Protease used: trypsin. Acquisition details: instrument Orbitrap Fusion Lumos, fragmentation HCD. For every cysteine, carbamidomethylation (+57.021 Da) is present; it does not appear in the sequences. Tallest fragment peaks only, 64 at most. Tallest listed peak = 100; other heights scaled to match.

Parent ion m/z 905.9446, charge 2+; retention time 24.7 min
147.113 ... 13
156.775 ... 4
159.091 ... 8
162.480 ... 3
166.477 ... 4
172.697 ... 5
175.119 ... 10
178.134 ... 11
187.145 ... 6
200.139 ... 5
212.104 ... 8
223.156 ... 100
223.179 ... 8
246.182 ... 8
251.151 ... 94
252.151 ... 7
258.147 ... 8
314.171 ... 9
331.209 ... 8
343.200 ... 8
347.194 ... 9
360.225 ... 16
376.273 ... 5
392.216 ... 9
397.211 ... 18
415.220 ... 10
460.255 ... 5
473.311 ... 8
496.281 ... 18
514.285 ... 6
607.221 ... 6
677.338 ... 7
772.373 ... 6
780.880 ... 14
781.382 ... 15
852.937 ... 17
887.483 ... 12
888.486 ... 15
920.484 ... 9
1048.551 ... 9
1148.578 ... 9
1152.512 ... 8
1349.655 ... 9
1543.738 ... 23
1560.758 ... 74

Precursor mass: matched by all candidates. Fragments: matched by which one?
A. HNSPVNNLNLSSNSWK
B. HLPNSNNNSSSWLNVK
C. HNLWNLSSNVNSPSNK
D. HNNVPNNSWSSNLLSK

B

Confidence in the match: 0.99
Interpreted peaks:
y1: 147.11
imm(W): 159.09
internal-PN: 212.10
a2: 223.16
y2: 246.18
b2: 251.15
y3-NH3: 343.20
y3: 360.23
y4: 473.31
y14-NH3 2+: 772.37
y14 2+: 780.88
y14 2+ iso1: 781.38
y8: 920.48
y10: 1148.58
b11: 1152.51
y12: 1349.66
y14-NH3: 1543.74
y14: 1560.76